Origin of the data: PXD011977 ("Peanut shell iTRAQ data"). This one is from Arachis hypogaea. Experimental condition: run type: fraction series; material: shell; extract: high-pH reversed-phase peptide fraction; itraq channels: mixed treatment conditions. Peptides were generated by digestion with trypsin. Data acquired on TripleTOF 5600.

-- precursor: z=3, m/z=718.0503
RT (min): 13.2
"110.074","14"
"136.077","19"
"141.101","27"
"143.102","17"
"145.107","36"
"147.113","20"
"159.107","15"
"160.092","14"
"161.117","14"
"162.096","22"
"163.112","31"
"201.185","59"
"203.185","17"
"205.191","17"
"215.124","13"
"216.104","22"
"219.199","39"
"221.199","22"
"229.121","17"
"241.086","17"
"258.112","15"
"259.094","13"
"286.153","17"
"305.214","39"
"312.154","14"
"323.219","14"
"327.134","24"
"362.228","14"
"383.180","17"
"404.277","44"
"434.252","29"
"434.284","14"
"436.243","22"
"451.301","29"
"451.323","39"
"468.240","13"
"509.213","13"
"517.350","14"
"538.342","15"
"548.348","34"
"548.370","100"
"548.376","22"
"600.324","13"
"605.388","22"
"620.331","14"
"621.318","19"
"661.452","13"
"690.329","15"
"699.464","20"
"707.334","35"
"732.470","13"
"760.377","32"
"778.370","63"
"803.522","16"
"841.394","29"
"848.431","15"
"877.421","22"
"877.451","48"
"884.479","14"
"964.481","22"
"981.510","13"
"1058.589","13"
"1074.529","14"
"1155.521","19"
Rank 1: [iTRAQ8plex]-EADSAVSQQEAALPK[iTRAQ8plex]
Estimated confidence: very high, 99%
PTMs: an iTRAQ 8-plex tag on the N-terminus and an iTRAQ 8-plex tag on K15 | Theoretical neutral mass: 2151.1633 Da | Share of listed intensity explained: 25% | Backbone bonds with an ion: 7 of 14 | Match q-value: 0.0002 | Precursor neutral mass: 2151.129 Da
Fragment ions:
ion	m/z
y1	451.32
y2	548.37
y3	661.45
y5	803.52
b1	434.25
b6	877.45
b7	964.48
y1-NH3	434.28
b5-H2O	760.38
b8-H2O	1074.53
whole tag	305.21